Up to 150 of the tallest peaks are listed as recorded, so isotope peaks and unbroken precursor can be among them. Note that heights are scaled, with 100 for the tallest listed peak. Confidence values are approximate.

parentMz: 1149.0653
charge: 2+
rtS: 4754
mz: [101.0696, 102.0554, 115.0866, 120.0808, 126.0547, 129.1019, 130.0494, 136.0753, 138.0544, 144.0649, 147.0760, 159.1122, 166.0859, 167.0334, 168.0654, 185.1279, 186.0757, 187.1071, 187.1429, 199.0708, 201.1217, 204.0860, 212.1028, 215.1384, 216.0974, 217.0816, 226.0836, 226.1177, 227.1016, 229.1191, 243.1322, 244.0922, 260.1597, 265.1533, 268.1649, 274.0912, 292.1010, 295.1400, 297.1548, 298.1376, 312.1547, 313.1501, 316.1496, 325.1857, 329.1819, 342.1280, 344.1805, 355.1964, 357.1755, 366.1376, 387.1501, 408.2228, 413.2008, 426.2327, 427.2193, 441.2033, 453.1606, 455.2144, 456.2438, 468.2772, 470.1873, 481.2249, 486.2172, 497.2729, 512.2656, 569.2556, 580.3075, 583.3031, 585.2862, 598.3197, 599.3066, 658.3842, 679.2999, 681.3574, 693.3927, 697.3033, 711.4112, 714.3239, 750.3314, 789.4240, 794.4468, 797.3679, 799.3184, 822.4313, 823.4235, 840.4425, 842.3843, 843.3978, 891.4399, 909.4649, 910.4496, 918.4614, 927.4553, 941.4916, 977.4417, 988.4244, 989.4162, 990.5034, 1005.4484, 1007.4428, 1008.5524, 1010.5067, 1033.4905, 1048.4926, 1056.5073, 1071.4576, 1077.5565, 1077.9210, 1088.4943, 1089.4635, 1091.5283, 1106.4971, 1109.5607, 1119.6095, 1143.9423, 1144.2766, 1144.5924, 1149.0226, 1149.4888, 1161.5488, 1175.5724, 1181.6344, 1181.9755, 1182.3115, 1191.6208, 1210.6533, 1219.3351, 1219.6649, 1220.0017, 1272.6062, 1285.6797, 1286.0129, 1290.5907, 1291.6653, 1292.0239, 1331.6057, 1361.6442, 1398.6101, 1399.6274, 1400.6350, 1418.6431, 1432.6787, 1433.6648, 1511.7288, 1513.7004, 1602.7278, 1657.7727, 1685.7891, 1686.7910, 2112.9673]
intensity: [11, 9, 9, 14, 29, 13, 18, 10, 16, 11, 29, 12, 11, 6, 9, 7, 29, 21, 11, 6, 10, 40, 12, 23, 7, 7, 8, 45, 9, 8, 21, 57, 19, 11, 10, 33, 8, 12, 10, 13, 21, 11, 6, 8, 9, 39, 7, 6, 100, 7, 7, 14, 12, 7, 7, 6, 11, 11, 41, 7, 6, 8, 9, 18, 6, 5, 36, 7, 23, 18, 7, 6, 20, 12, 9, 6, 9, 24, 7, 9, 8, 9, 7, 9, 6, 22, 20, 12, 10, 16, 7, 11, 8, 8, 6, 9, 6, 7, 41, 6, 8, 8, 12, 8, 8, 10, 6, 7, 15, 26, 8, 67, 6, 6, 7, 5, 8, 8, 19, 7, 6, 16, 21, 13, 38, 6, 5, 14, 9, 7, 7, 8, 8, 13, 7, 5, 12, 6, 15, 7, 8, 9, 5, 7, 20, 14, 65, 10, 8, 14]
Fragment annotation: y1 +F at 166.09; y2 +V at 265.15; y4 +ES at 481.22; y11 at 1191.62; b2 +NE at 244.09; b3 +I at 357.18; b4 +V at 456.24; b5 +E at 585.29; b6 +E at 714.32; b7 +Q at 842.38; b8 +Y at 1005.45; b9 +T at 1106.50; b11 +PQ at 1331.61; b12 +S at 1418.64; b2-H2O at 226.08; b6-NH3 at 697.30; b8-NH3 at 988.42; b9-H2O at 1088.49; b9-NH3 at 1089.46; b13-H2O at 1513.70; b15-H2O at 1685.79; a2 at 216.10; a3 at 329.18; a8 at 977.44; internal-PQS-H2O at 295.14; internal-ESV-H2O at 298.14; internal-PQS at 313.15; internal-ESV at 316.15; internal-TLE at 344.18; internal-EEQ at 387.15; internal-PQSL at 426.23; internal-VEEQ at 486.22; internal-PQSLA at 497.27; internal-PQSLAT at 598.32; imm. Q at 101.07; imm. E at 102.06; imm. F at 120.08; imm. Y at 136.08; b7 13C at 843.40; b8-NH3 13C at 989.42; b15-H2O 13C at 1686.79
Matches:
1. NEIVEEQYTPQSLATLESVF (prob. 99%)
PTMs: none
Mass error: +2.2 ppm
Share of listed intensity explained: 36%
Bond coverage: 13 of 19
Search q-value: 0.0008
Neutral mass: 2296.116 Da
Stretches of unproven order: N1-E2, P10-Q11, L13-L16, E17-S18

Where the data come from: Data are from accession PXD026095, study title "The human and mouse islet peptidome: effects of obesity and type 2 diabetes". Species listed for the study: Homo sapiens and Mus musculus. No protease step here; the peptides were measured undigested. Spectra were acquired on Q Exactive.